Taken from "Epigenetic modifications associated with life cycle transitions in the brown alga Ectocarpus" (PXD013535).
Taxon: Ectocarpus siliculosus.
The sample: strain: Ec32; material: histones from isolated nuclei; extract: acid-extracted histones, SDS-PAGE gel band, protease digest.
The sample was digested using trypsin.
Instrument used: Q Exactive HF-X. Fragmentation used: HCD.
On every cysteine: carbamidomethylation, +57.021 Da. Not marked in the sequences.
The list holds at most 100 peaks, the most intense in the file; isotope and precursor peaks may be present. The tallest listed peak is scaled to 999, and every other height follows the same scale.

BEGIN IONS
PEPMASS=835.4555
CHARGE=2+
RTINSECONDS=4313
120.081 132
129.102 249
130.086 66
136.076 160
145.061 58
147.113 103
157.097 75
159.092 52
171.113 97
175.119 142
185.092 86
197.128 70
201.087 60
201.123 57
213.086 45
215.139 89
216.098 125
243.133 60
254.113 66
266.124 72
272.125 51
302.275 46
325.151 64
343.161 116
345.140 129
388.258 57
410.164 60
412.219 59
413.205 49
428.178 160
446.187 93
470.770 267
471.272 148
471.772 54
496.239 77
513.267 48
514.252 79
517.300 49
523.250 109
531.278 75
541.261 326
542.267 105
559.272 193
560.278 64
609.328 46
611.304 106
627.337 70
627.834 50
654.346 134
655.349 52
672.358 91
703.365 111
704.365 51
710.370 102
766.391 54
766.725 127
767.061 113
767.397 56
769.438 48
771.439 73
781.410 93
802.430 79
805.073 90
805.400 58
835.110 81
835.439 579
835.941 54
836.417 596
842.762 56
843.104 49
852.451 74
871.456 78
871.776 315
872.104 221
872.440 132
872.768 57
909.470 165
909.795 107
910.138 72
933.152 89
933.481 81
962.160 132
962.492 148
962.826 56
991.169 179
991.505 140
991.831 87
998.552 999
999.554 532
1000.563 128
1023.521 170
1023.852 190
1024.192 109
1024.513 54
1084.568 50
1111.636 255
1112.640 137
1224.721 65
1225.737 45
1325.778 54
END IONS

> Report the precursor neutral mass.
Computed: 1668.896 Da. Method: (m/z − 1.00728) × 2.

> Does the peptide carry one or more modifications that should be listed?
No, nothing to report.

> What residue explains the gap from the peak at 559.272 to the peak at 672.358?
The observed gap, 113.086, agrees with the residue mass of leucine or isoleucine (L/I), 113.084.

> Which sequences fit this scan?
- SGAETLLPVVGEEVAAK | near certain

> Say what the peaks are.
998.55 y10, 999.55 y10 iso1, 541.26 b6-H2O, 1111.64 y11, 129.10 y1-H2O, 559.27 b6, 428.18 b5-H2O, 1112.64 y11 iso1, 654.35 b7-H2O, 345.14 b4, 1000.56 y10 iso2, 216.10 b3, 703.37 y7, 611.30 internal PVVGEE, 542.27 b6-H2O iso1, 147.11 y1, 446.19 b5, 672.36 b7, 802.43 y8, 531.28 a6, 130.09 y1-NH3, 1224.72 y12, 560.28 b6 iso1, 145.06 b2, 388.26 y4, 201.12 y2-NH3, 1325.78 y13, 655.35 b7-H2O iso1, 704.37 y7 iso1, 517.30 y5

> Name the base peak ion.
m/z 998.552 is identified as y10, representing the last 10 residues (PVVGEEVAAK), charge 1+.

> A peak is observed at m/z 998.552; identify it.
The ion observed at m/z 998.552 is y10. It represents the last 10 residues (PVVGEEVAAK), charge 1+.

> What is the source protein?
tRNA Pseudouridine Synthase D domain-containing protein (PUS, D7G805), residues 176 to 192.

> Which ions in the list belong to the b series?
b2, b3, b4, b5, b6 and b7.